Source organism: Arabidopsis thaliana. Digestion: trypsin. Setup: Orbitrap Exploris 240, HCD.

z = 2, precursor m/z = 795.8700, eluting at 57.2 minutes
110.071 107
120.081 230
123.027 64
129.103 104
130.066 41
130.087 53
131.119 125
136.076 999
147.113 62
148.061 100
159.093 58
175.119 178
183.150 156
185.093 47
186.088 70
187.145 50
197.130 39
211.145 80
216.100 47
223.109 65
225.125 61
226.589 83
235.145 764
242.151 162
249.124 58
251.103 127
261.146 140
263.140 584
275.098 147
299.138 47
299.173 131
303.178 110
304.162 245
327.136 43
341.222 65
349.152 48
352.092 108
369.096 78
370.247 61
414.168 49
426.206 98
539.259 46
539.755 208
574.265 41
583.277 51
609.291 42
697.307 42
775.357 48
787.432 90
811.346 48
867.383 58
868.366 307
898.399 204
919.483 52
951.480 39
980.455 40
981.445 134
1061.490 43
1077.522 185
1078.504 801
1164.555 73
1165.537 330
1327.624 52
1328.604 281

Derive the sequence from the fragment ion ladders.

The 2+ precursor ion, m/z 795.8700, has neutral mass 1589.725 Da.

y series | from C-terminus | start H2O + H+ (19.018):
y1 175.119: +156.101 = R
y2 304.162: +129.043 = a gap consistent with E
y(n) 697.307: +393.145 = an unresolved gap
y(n) 811.346: +114.039 = N
y(n) 868.366: +57.020 = G
y(n) 981.445: +113.079 = L/I
y(n) 1078.504: +97.059 = P
y(n) 1165.537: +87.033 = S
y(n) 1328.604: +163.067 = Y
From the last y ion to the intact peptide (MH+): 262.13 = a gap (could be V + Y, in either order)

The b-ion series, read from the N-terminus, with a start of 1.007 (one proton):
b2 263.140: +262.133 = a gap (could be V + Y, in either order)
b3 426.206: +163.066 = Y

The steps fix <262.133>YSPLGN<393.145><129.043>R, where a mass stands for residues that they leave open. Each L may be isoleucine.

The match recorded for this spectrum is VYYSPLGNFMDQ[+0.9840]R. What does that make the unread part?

262.133 = VY (calculated 262.132)
393.145 = FMD (calculated 393.136)
129.043 = Q[+0.9840] (calculated 129.043)
The peptide's calculated mass is 1589.718 Da.

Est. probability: 95%
What each peak is: imm F (120.08); imm Y (136.08); y1 (175.12); PL-CO internal (183.15); SP internal (185.09); PL internal (211.15); YS-CO internal (223.11); a2 (235.15); YS internal (251.10); b2 (263.14); YY-CO internal (299.14); y2 (304.16); YY internal (327.14); YYS internal (414.17); b3 (426.21); y9(2+) (539.76); y10-H2O(2+) (574.27); y10(2+) (583.28); y5 (697.31); y6 (811.35); y7 (868.37); y8 (981.45); y9-NH3 (1061.49); y9 (1078.50); y10 (1165.54); y11 (1328.60)